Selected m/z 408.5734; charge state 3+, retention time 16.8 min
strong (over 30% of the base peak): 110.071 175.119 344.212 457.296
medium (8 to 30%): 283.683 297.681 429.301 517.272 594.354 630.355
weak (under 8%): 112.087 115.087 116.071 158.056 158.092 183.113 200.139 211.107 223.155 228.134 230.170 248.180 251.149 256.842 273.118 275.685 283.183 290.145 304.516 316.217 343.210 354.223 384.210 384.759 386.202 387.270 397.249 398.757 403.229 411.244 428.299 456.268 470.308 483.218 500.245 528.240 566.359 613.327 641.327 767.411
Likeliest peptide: [TMT6plex]-LNHENIVR 90%
Calculated mass: 1222.6985 Da
Backbone bonds with an ion: 4 of 7
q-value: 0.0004
Protein match: eIF-2-alpha kinase GCN2 (EIF2AK4, A0A8V0ZWC7)
Residues: 643-650
Taxon: Gallus gallus
Neutral mass: 1222.698 Da
Order not fixed by the main ion series: L1-N2, E4-N5, I6-V7
Interpreted peaks: y1 +R 175.12; y3 +IV 387.27; y5 +EN 630.36; y6 +H 767.41; y6++ 384.21; b2 +[TMT6plex]-LN 457.30; b3 +H 594.35; b3++ 297.68; y1-NH3 158.09; y5-NH3 613.33; a2 429.30; a3 566.36; int NI-CO 200.14; int NI 228.13; Imm-H 110.07; Imm-R-NH3 112.09; whole tag 230.17

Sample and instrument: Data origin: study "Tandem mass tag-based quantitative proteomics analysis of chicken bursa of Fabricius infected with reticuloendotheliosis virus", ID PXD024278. The sample comes from Gallus gallus. Conditions of this sample: strain: specific-pathogen-free chicken; material: bursa of Fabricius; fraction: 5. Digestion was done with trypsin. Measured on Q Exactive Plus (HCD).